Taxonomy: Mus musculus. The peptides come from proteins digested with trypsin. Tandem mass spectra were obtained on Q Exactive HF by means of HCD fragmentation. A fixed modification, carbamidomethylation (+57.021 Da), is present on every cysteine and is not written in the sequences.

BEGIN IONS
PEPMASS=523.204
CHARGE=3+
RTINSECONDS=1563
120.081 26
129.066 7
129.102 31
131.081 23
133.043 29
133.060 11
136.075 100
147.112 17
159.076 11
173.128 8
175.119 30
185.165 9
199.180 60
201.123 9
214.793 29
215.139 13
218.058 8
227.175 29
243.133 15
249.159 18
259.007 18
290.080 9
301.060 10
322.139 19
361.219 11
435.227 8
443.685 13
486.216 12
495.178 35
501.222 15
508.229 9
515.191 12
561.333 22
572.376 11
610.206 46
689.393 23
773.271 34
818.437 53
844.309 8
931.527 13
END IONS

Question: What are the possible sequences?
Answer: SAYIECAYDCCR (confidence 0.99)

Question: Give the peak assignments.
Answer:
* 131.08 = a2
* 133.04 = imm. C(cam)
* 136.08 = imm. Y
* 159.08 = b2
* 175.12 = y1
* 322.14 = b3
* 435.23 = b4
* 495.18 = y3
* 610.21 = y4
* 773.27 = y5
* 844.31 = y6

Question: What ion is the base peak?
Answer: Ion: imm. Y. m/z: 136.075. Corresponds to the immonium ion of tyrosine.

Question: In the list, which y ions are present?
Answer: y1, y3, y4, y5 and y6.

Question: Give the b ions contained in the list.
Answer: b2, b3 and b4.